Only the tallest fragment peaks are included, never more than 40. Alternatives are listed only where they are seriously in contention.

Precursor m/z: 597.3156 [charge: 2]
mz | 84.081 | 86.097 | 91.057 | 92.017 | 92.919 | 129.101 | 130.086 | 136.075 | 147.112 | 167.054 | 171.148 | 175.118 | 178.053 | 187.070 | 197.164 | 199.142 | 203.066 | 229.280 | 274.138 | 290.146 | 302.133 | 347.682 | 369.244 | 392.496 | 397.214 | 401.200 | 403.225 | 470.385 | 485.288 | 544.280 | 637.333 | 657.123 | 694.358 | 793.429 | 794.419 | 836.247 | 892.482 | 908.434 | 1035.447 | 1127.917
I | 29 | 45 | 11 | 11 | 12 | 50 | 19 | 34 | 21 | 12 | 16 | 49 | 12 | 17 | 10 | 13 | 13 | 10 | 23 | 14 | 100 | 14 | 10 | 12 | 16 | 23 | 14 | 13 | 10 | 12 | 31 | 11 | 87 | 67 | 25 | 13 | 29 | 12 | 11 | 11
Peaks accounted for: {"y1": 175.118, "y2": 290.146, "y3": 403.225, "y5": 637.333, "y6": 694.358, "y6(2+)": 347.682, "y7": 793.429, "y7(2+)": 397.214, "y8": 892.482, "b2": 203.066, "b3": 302.133, "b4": 401.200, "a3": 274.138, "int(VV-CO)": 171.148, "int(VV)": 199.142, "immonium L/I": 86.097}
First choice: SDVVVGPHLDR
Chance of being right: 99%
PTMs: none | Molecular formula: C51H84N16O17 | Monoisotopic mass: 1192.6200 Da | Bond coverage: 8 of 10 | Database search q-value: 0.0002 | Organism: Nitrospira moscoviensis | Precursor neutral mass: 1192.617 Da | Stretches of unproven order: S1-D2, P7-H8

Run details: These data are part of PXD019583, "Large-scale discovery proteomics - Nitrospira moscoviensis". The sample originates from Nitrospira moscoviensis. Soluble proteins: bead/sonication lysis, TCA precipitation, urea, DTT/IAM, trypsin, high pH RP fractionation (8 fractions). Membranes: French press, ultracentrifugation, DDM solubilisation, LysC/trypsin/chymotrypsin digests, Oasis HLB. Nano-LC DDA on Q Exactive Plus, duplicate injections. Experimental condition: run type: fraction series; strain: M-1; genome: NZ_CP011801.1; material: cells; medium: NOB mineral salts medium with nitrite; setting: membrane bioreactor, steady state; extract: soluble protein fraction, high pH reversed-phase fractionated; fraction: high pH fraction 2. Proteolytic enzyme: trypsin.